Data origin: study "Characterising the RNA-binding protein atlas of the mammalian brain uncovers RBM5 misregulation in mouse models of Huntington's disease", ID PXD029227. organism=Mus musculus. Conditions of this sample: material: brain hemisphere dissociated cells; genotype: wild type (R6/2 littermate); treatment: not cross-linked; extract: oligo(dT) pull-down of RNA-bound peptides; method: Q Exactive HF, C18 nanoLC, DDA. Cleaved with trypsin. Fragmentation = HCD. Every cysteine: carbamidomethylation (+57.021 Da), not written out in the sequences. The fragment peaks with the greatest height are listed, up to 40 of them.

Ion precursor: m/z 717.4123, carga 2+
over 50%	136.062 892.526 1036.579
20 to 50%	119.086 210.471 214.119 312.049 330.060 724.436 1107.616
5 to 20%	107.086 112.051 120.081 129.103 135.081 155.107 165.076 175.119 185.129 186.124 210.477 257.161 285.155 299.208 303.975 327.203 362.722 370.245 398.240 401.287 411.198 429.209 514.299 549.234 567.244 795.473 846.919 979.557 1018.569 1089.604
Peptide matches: {"GGVIAGSPAPPELIR": 0.99}
Share of listed intensity explained: 54% | Cleavages seen: 9 of 14 | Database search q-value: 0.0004 | Source protein: Medium-chain acyl-CoA ligase ACSF2, mitochondrial (Acsf2, Q8VCW8) | Species: Mus musculus | Precursor neutral mass: 1432.810 Da
Peak assignments: 175.119 is y1 | 185.129 is int(IA) | 186.124 is a3 | 214.119 is b3 | 299.208 is a4 | 327.203 is b4 | 370.245 is a5 | 398.240 is b5 | 401.287 is y3 | 724.436 is y6 | 795.473 is y7 | 892.526 is y8 | 979.557 is y9 | 1018.569 is y10-H2O | 1036.579 is y10 | 1089.604 is y11-H2O | 1107.616 is y11